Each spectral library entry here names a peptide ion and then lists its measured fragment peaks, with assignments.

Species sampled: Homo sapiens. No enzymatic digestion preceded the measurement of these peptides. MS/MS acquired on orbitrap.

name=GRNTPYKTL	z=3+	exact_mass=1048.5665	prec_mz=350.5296
115.0866 (0.06),
120.0808 (0.43),
129.1022 (1.00),
132.1019 (0.46) <y_1>,
136.0757 (0.26) <Imm-Y>,
143.1179 (0.08),
167.1177 (0.06),
171.0764 (0.14),
177.1024 (0.07),
178.1227 (0.08),
183.5981 (0.11),
185.1284 (0.06),
189.1234 (0.08),
192.1112 (0.07),
192.6032 (0.14),
197.1033 (0.35) <b_2-17>,
201.1164 (0.14),
203.0815 (0.12),
214.1298 (0.34) <b_2>,
227.0337 (0.07),
230.1499 (0.05),
233.1286 (0.25),
233.1500 (0.08) <y_2>,
237.1234 (0.06),
240.6380 (0.05),
261.1245 (0.12),
272.6698 (0.07),
292.1659 (0.31),
300.1784 (0.14) <a_3>,
327.1771 (0.14),
328.1725 (0.48) <b_3>,
337.1910 (0.07),
343.2345 (0.07) <y_3-18>,
343.7088 (0.09),
355.1726 (0.20),
357.1989 (0.09),
361.2442 (0.23) <y_3>,
368.1667 (0.17),
368.2045 (0.07),
369.1874 (0.07),
385.1937 (0.21),
389.2184 (0.10) <internal-PYK>,
393.2113 (0.14) <internal-YKT>,
393.7332 (0.15),
401.2252 (0.30) <a_4>,
411.2097 (0.09) <b_4-18>,
418.7229 (0.15),
429.2208 (0.22) <b_4>,
437.2246 (0.18),
441.7331 (0.09),
450.2469 (0.06),
450.7378 (0.07) <b_8-18^2>,
461.3049 (0.07),
472.2547 (0.06),
475.2641 (0.19),
490.2665 (0.10) <internal-TPYK>,
506.2967 (0.06) <y_4-18>,
524.3070 (0.14) <y_4>,
617.3868 (0.09),
621.3609 (0.32) <y_5>,
714.4039 (0.18),
731.4299 (0.20),
769.4346 (0.06),
917.4973 (0.17)
//
Certainty: 0.99

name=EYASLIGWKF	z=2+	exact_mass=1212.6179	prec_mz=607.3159
110.0713 (0.11),
112.0870 (0.03),
115.0866 (0.02),
120.0808 (0.51) <Imm-F>,
129.1022 (0.65),
132.0813 (0.03),
132.1019 (0.02),
136.0757 (0.68) <Imm-Y>,
141.0658 (0.04),
159.0763 (0.03),
159.0916 (0.20) <Imm-W>,
166.0861 (0.05) <y_1>,
173.1283 (0.06),
183.1492 (0.31),
184.0732 (1.00),
201.1234 (0.05),
202.0861 (0.06),
207.1128 (0.03),
211.1441 (0.10),
216.1135 (0.03),
220.0968 (0.04),
229.1549 (0.04),
235.1085 (0.02),
244.1084 (0.07),
247.1080 (0.26),
249.1599 (0.04),
254.1505 (0.05) <internal-ASL-18>,
261.1555 (0.04),
265.1187 (0.42) <a_2>,
272.1606 (0.02) <internal-ASL>,
275.1031 (0.06) <b_2-18>,
277.1549 (0.07) <y_2-17>,
283.1443 (0.18),
287.1505 (0.05),
293.1134 (0.07) <b_2>,
294.1814 (0.21) <y_2>,
298.1549 (0.07),
315.1815 (0.07),
318.1445 (0.03),
346.1394 (0.07) <b_3-18>,
357.1925 (0.03) <internal-IGW>,
368.2300 (0.03),
374.2073 (0.03),
405.1769 (0.03),
415.1609 (0.15),
433.1711 (0.09) <b_4-18>,
440.2793 (0.04),
450.2137 (0.03),
467.2403 (0.09),
480.2602 (0.04) <y_3>,
532.3238 (0.11),
537.2820 (0.09) <y_4>,
580.3248 (0.03),
582.3047 (0.04),
621.2703 (0.05),
650.3655 (0.07) <y_5>,
660.3507 (0.02),
677.3771 (0.06),
695.3873 (0.62),
792.4404 (0.03),
808.4712 (0.28),
850.4839 (0.04) <y_7>,
905.5242 (0.40),
921.5182 (0.03) <y_8>
//
Certainty: 0.99

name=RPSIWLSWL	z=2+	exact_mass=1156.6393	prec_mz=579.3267
110.0713 (0.04),
115.0506 (0.02),
120.0808 (0.13),
129.1022 (0.04),
130.0651 (0.17),
132.0807 (0.10),
132.1019 (0.09) <y_1>,
136.0757 (0.08),
144.0807 (0.05),
157.1083 (0.02),
159.0916 (1.00) <Imm-W>,
165.0545 (0.02),
170.0600 (0.04),
182.0812 (0.02),
183.1128 (0.02) <internal-SI-18>,
187.0866 (0.12),
199.1803 (0.02),
201.1232 (0.03) <internal-SI>,
203.0810 (0.01),
219.1494 (0.03),
227.0368 (0.01),
246.1240 (0.14) <internal-SW-28>,
254.1611 (0.02) <b_2>,
272.1762 (0.02),
274.1190 (0.10) <internal-SW>,
300.1710 (0.01) <y_2-18>,
301.1548 (0.26),
318.1813 (0.06) <y_2>,
394.3103 (0.17),
409.2556 (0.02),
412.3210 (0.36),
426.2821 (0.06) <a_4>,
454.2772 (0.12) <b_4>,
561.3721 (0.07),
595.3333 (0.03),
612.3612 (0.12) <a_5>,
623.3286 (0.02) <b_5-17>,
640.3560 (0.25) <b_5>,
667.3926 (0.02),
707.4331 (0.02),
708.4184 (0.04),
725.4454 (0.35) <a_6>,
736.4149 (0.02) <b_6-17>,
737.4478 (0.01),
753.4404 (0.21) <b_6>,
764.4480 (0.03),
794.4684 (0.05),
795.4509 (0.08),
796.4806 (0.05),
804.4517 (0.02),
805.4385 (0.03),
810.4622 (0.05),
812.4770 (0.41) <a_7>,
822.4617 (0.45) <b_7-18>,
840.4724 (0.44) <b_7>,
879.4849 (0.02),
931.5067 (0.02),
968.5498 (0.01),
980.5473 (0.02),
981.5329 (0.02),
982.5861 (0.01),
998.5562 (0.24) <a_8>,
1026.5514 (0.04) <b_8>,
1179.5717 (0.01)
//
Certainty: 0.99

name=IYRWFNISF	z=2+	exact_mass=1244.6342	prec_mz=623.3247
110.0714 (0.09),
112.0869 (0.03) <Imm-R-17>,
115.0867 (0.02),
120.0808 (0.54) <Imm-F>,
129.1023 (0.16),
132.1020 (0.02),
136.0757 (0.31) <Imm-Y>,
159.0916 (0.09) <Imm-W>,
166.0862 (0.42) <y_1>,
170.0602 (0.02),
173.1285 (0.03) <internal-IS-28>,
182.0812 (0.04),
183.1130 (0.02) <internal-IS-18>,
183.1493 (0.02),
184.0733 (0.08),
200.1394 (0.04) <internal-NI-28>,
201.1234 (0.07) <internal-IS>,
203.0802 (0.02),
207.1129 (0.09),
223.1080 (0.02),
227.0305 (0.03),
228.1343 (0.02) <internal-NI>,
235.1082 (0.04) <y_2-18>,
237.1238 (0.02),
249.1599 (0.08) <a_2>,
253.1186 (0.22) <y_2>,
259.1224 (0.07),
265.1420 (0.02),
277.1551 (0.04) <b_2>,
303.1453 (0.04),
306.1602 (0.02),
381.1312 (0.03),
397.6623 (0.03),
411.6605 (0.03),
416.2285 (0.04) <b_3-17>,
418.2161 (0.02),
433.2557 (0.11) <b_3>,
440.7277 (0.02) <b_6^2>,
507.2830 (0.02),
591.3422 (0.03) <a_4>,
602.3087 (0.02) <b_4-17>,
604.3000 (0.04) <internal-RWFN>,
619.3333 (0.05) <b_4>,
625.3242 (0.03),
681.2331 (0.08),
738.4080 (0.23) <a_5>,
739.3645 (0.02),
749.3784 (0.02) <b_5-17>,
766.4039 (0.15) <b_5>,
767.3600 (0.18),
783.4308 (0.02),
809.4467 (0.03),
835.4249 (0.05),
836.4447 (0.03),
852.4517 (0.30) <a_6>,
863.4229 (0.05) <b_6-17>,
880.4462 (1.00) <b_6>,
948.5092 (0.05),
965.5352 (0.56) <a_7>,
969.4940 (0.03) <y_7>,
993.5333 (0.03) <b_7>,
1052.5692 (0.07),
1062.5508 (0.02) <b_8-18>,
1132.5585 (0.03) <y_8>
//
Certainty: 0.99

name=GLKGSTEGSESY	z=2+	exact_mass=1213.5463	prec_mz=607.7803
110.0714 (0.34),
120.0808 (0.04),
129.1023 (1.00),
130.0500 (0.07),
136.0758 (0.67) <Imm-Y>,
141.1023 (0.05),
143.1180 (0.23) <a_2>,
165.0547 (0.39),
169.1335 (0.06),
171.0766 (0.09) <internal-ST-18>,
171.1128 (0.08) <b_2>,
182.0813 (0.98) <y_1>,
189.0870 (0.08) <internal-ST>,
195.1131 (0.05),
197.1285 (0.05),
199.0714 (0.16) <internal-SE-18>,
213.0872 (0.04),
217.0821 (0.11) <internal-SE>,
221.0845 (0.06),
223.1079 (0.29),
225.0431 (0.09),
228.0982 (0.07),
239.0954 (0.07),
251.1031 (0.11) <y_2-18>,
253.0930 (0.05),
256.0933 (0.09) <internal-EGS-18>,
269.1138 (0.55) <y_2>,
274.1044 (0.05) <internal-EGS>,
275.1257 (0.04),
289.1141 (0.06),
311.1458 (0.12),
356.2293 (0.06) <b_4>,
357.1416 (0.05),
367.1253 (0.08),
443.2614 (0.06) <b_5>,
467.2649 (0.04),
485.2350 (0.04),
503.2465 (0.05),
504.2916 (0.04),
526.3019 (0.07) <b_6-18>,
541.8043 (0.05),
544.3089 (0.06) <b_6>,
560.2684 (0.04),
561.9164 (0.06),
629.2892 (0.06),
647.2976 (0.08),
655.3427 (0.06) <b_7-18>,
673.3512 (0.12) <b_7>,
697.4355 (0.16),
723.2628 (0.06),
730.3752 (0.10) <b_8>,
758.3330 (0.04),
776.3430 (0.09),
777.4349 (0.04),
799.3941 (0.15) <b_9-18>,
817.4042 (0.10) <b_9>,
870.5166 (0.05),
898.5106 (0.04),
928.4371 (0.06) <b_10-18>,
946.4481 (0.11) <b_10>,
984.5820 (0.07),
1033.4808 (0.05) <b_11>,
1085.6294 (0.05),
1214.6726 (0.20)
//
Certainty: 0.99